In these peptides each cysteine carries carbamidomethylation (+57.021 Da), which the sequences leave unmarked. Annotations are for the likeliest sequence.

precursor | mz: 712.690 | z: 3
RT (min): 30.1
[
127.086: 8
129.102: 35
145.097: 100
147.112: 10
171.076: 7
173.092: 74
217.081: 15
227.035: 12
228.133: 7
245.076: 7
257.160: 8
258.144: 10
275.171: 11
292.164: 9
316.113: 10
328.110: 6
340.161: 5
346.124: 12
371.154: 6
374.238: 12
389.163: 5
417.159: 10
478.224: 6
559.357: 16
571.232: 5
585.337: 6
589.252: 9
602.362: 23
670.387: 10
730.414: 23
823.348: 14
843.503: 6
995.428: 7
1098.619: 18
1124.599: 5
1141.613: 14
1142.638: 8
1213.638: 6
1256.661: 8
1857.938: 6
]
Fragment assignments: {"147.11": "y1+ +K", "275.17": "y2+ +Q", "374.24": "y3+ +V", "602.36": "y5+ +GK[Carbamyl]", "730.41": "y6+ +Q", "843.50": "y7+ +L", "1256.66": "y11+", "173.09": "b2+ +TA", "389.16": "b4+ +TD", "589.25": "b6+ +EA", "995.43": "b9+ +YKD", "129.10": "y1-H2O+", "257.16": "y2-H2O+", "258.14": "y2-NH3+", "585.34": "y5-NH3+", "1124.60": "y10-NH3+", "371.15": "b4-H2O+", "571.23": "b6-H2O+", "145.10": "a2+", "217.08": "int. TD", "228.13": "int. NL", "245.08": "int. DE", "292.16": "int. YK", "316.11": "int. DEA", "346.12": "int. TDE", "417.16": "int. ATDE"}
Sequence: TATDEAYKDPSNLQGK[Carbamyl]VQK, probable, 90%
Cleavages seen: 11 of 18
Protein match: Spectrin alpha chain, non-erythrocytic 1 (SPTAN1, Q13813)
Location: 595-613
Residues whose order the peaks leave open: T1-A2, T3-D4, E5-A6, Y7-K8, P10-N12, G15-K16

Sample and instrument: The sample is from Homo sapiens. Conditions of this sample: strain: HepG2-NTCP-K7; material: cell extract; time: 5 min; extract: streptavidin bead pull-down, urea elution. Digested with trypsin. The instrument was Orbitrap Exploris 480, and the fragmentation method was HCD.